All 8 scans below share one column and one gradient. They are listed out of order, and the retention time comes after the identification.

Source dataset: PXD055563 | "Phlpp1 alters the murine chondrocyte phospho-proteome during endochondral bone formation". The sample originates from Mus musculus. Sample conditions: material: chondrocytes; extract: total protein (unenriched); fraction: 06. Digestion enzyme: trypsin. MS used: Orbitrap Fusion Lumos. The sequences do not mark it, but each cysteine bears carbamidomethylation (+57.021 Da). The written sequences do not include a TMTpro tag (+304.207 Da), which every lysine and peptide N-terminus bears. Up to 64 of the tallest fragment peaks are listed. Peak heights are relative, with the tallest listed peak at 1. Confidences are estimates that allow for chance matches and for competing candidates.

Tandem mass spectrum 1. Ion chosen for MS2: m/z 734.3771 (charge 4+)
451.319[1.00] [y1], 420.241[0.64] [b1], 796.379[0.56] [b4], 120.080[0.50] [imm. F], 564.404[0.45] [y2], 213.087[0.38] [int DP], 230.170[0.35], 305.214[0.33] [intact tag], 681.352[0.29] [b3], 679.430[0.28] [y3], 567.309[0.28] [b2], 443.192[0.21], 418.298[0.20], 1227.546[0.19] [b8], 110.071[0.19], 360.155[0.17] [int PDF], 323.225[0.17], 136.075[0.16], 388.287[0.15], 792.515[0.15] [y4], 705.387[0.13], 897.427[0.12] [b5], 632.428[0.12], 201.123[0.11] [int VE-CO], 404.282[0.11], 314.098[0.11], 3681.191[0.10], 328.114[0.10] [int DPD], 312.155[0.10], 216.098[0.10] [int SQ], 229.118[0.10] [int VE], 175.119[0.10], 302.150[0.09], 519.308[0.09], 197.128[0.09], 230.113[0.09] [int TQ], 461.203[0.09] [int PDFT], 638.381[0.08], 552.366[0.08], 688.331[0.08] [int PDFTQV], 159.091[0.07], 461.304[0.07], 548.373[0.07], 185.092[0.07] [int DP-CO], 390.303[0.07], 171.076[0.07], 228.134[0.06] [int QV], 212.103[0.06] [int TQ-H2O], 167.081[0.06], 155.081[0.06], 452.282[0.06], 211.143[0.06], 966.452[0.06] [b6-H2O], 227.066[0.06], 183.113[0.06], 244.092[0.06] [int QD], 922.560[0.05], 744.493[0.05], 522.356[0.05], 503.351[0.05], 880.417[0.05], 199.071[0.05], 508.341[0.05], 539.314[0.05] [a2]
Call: DFNDTSQDPDFTQVVELDLK - 0.99
Recorded at 112.5 min

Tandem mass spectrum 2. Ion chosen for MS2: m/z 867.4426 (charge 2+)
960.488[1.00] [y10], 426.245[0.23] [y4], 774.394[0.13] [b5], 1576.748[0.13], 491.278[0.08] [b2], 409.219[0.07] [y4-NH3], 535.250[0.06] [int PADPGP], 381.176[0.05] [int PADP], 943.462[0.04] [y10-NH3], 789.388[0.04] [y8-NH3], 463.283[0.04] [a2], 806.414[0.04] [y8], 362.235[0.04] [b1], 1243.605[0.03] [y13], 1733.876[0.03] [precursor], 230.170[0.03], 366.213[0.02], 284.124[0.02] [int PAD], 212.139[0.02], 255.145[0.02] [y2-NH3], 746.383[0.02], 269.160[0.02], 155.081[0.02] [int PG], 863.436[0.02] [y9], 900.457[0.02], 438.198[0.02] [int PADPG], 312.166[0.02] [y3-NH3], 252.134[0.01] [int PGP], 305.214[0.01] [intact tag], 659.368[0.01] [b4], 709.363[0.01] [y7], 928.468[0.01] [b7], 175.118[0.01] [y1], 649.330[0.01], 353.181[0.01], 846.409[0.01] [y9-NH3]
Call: GEPADPGPPGEPGPR - 0.99
Recorded at 44.8 min

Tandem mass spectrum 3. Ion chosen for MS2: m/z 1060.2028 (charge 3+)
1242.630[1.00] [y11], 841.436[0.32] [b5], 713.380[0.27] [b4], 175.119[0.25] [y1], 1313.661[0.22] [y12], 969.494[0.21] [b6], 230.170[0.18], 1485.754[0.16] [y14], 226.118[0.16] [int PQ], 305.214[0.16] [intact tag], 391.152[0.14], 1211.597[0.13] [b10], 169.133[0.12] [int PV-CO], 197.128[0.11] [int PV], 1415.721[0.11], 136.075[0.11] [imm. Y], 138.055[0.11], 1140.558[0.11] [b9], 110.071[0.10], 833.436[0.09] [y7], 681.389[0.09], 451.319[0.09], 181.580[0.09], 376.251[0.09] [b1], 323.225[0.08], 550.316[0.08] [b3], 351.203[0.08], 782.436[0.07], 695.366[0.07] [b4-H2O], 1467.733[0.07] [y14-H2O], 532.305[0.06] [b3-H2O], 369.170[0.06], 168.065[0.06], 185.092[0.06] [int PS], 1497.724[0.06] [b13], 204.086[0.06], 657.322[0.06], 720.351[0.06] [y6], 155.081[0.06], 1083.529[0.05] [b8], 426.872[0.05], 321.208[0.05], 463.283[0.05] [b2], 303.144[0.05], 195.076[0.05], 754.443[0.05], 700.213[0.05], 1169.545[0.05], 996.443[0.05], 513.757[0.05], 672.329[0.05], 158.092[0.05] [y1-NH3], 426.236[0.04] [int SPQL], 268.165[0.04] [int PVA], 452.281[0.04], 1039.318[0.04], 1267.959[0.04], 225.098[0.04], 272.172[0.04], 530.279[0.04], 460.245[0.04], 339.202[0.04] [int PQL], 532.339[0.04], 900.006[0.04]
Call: ASSYQQGGGATANPVATAPSPQLSSEIER - 0.99
Recorded at 74.4 min

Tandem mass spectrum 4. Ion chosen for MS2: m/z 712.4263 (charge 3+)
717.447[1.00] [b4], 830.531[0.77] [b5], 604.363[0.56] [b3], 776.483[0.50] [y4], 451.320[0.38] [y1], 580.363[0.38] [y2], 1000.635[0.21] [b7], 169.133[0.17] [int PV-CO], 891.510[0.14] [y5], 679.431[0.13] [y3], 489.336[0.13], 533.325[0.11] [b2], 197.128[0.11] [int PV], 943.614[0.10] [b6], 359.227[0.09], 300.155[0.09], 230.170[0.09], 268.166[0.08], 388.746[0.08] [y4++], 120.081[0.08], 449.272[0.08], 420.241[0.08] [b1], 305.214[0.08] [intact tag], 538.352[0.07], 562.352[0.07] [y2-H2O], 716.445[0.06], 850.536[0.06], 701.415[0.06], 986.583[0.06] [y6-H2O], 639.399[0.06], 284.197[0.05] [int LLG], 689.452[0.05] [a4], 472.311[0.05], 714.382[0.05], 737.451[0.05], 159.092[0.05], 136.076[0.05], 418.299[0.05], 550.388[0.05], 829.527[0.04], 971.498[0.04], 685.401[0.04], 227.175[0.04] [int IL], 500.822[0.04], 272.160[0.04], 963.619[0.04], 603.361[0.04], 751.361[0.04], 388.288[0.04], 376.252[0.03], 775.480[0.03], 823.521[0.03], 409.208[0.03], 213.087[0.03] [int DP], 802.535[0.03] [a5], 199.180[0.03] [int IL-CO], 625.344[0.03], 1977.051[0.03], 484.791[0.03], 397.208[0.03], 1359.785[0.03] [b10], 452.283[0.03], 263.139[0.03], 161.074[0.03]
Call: DLAILLGMLDPVEK - 0.99
Recorded at 133.5 min

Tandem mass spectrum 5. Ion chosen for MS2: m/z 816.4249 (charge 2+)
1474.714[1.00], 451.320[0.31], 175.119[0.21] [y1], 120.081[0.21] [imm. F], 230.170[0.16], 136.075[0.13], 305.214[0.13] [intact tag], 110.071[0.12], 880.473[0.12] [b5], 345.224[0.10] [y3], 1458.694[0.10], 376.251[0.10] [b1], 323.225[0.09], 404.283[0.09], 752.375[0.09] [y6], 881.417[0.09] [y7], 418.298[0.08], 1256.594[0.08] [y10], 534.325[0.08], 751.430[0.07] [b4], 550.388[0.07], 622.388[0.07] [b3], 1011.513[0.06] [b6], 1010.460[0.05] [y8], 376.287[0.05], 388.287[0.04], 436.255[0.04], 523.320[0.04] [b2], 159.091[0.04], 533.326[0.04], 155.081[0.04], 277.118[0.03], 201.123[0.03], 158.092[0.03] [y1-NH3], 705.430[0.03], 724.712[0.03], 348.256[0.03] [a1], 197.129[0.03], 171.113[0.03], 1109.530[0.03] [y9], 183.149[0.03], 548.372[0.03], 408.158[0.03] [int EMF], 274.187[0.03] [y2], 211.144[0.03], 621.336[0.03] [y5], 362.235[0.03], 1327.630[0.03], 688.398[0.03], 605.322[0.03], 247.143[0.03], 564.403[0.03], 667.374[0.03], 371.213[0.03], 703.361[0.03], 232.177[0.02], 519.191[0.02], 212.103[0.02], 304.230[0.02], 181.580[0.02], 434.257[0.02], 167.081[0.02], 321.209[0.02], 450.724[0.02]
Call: AFVEEMFEAVR - 0.99
Recorded at 117.0 min

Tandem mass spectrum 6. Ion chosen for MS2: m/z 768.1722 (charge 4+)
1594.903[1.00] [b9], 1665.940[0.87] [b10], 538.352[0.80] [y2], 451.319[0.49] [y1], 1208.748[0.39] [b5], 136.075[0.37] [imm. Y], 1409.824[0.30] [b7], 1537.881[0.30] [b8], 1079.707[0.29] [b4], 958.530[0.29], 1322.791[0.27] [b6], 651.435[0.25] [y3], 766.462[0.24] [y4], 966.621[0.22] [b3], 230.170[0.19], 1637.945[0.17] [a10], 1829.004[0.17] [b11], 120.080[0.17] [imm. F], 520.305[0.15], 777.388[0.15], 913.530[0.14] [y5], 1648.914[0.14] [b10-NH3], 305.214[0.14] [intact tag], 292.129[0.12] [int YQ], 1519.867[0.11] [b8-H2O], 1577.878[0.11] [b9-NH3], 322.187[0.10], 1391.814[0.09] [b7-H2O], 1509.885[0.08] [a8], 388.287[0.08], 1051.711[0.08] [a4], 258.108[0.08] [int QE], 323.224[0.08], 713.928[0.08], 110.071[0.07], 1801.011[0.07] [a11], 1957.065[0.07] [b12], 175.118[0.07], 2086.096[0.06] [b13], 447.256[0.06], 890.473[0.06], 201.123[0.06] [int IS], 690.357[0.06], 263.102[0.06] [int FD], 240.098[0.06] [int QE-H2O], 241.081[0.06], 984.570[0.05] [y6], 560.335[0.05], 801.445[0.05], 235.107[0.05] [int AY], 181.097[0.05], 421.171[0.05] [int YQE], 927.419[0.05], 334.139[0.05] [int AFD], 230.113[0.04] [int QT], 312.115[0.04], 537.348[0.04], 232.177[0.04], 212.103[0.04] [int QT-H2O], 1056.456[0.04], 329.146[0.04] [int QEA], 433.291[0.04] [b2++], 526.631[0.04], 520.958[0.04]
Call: KQTIENSQGAYQEAFDISK - 0.99
Recorded at 82.3 min

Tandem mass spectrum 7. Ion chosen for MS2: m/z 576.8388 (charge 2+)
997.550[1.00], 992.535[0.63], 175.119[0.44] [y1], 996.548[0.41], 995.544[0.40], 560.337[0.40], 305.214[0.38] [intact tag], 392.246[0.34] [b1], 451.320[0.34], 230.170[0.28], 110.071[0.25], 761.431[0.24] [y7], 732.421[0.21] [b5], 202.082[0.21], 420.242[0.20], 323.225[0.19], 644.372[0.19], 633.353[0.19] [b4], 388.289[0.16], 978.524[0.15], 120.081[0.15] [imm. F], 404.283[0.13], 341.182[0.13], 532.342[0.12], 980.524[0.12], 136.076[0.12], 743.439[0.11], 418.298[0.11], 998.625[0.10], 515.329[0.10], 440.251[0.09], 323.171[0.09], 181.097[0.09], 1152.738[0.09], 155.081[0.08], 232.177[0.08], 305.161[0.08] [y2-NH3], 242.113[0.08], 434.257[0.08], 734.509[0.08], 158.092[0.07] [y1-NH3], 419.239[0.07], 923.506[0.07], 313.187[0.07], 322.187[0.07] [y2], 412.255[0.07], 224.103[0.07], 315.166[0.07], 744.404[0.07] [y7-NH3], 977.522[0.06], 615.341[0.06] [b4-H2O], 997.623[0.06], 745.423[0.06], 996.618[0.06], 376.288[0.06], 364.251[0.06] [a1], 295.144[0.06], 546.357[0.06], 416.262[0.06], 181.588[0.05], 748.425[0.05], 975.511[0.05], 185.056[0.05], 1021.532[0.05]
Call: SPGSVVFR - 0.98
Recorded at 62.8 min

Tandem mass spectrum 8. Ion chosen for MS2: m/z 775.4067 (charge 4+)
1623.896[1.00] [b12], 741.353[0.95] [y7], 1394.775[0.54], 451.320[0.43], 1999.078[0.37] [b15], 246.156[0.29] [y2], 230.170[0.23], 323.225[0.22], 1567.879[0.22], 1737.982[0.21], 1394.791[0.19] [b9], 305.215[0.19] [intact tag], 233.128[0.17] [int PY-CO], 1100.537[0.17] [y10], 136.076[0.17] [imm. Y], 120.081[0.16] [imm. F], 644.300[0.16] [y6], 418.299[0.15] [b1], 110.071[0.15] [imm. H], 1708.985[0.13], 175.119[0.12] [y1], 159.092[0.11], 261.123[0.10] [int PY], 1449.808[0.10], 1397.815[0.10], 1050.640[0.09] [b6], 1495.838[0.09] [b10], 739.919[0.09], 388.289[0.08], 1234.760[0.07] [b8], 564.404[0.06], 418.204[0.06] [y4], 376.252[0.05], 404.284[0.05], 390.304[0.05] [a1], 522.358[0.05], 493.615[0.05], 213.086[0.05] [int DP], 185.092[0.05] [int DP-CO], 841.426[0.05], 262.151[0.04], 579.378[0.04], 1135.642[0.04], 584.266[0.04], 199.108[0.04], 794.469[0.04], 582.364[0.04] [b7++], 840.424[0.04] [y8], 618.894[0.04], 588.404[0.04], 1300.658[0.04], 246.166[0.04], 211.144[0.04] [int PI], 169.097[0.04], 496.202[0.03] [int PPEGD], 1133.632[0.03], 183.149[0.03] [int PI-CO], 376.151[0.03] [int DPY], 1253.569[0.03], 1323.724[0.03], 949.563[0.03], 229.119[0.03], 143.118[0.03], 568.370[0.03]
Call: LERPIHLACTAGIFDPYVPPEGDAR - 0.99
Recorded at 94.2 min